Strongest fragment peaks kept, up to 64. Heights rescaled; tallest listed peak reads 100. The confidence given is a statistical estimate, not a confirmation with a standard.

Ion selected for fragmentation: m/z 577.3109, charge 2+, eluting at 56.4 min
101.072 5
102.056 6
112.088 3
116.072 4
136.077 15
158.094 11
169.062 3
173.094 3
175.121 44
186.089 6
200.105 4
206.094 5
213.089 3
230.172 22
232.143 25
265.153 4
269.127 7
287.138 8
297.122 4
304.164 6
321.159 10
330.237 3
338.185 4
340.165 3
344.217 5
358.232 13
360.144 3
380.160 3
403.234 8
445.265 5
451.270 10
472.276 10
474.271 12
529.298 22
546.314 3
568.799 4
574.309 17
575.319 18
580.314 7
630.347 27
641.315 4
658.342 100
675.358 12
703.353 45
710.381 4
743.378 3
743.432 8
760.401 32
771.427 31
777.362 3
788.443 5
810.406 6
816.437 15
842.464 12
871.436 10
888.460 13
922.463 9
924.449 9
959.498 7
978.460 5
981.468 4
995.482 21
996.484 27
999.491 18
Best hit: (tmt)-NTEEIYR, probability 99%
Modifications: a TMT 6/10/11-plex tag on the N-terminus | Calculated monoisotopic mass: 1152.5978 Da | Precursor error: +8.2 ppm | Explained intensity: 32% | Protein match: D-3-phosphoglycerate dehydrogenase (Dhaf_4578, B8FWT1) | Position in protein: 185-191 | Taxon: Desulfitobacterium hafniense | Residues whose order the peaks leave open: none
Explained peaks: {"imm. E": 102.056, "imm. R-NH3": 112.088, "imm. Y": 136.077, "y1-NH3+": 158.094, "y1+": 175.121, "cleaved tag": 230.172, "y2-NH3+": 321.159, "y2+": 338.185, "b1+": 344.217, "internal TEE": 360.144, "b2+": 445.265, "y3+": 451.270, "a3+": 546.314, "parent-NH3++": 568.799, "b3+": 574.309, "y4+": 580.314, "a4+": 675.358, "b4+": 703.353, "a5+": 788.443, "y6+": 810.406, "b5+": 816.437}

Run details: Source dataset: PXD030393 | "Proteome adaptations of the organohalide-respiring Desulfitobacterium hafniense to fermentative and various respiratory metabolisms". The origin of the sample is Desulfitobacterium hafniense DCB-2. For digestion, trypsin was used. Setup: Orbitrap Fusion Lumos, HCD.